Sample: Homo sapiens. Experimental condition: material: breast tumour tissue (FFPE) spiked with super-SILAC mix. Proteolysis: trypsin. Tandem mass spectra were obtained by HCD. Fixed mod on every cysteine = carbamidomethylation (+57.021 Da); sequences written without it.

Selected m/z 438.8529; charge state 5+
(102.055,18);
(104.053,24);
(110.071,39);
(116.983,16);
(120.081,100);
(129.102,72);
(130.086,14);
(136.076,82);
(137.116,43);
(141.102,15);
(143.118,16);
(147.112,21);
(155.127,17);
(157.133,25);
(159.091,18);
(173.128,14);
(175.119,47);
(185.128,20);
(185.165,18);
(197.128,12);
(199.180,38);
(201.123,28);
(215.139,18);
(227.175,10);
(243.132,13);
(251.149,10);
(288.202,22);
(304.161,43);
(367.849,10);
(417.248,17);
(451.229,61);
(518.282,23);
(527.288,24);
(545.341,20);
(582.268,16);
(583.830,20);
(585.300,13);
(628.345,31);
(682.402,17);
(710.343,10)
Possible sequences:
1. KLDAGNQLALIEELHKEIR	very likely
Formula: C96H164N28O30
Explained intensity: 24%
Protein's organism: Homo sapiens
Order not shown by the fragments: K1-L10, E12-L14
Annotation: y1 at 175.119, immonium H at 110.071, y8^2+ at 527.288, y8-H2O^2+ at 518.282, y2 at 288.202, y4 at 545.341, y9^2+ at 583.830, immonium E at 102.055, y3 at 417.248, y5 at 682.402, b7-NH3 at 710.343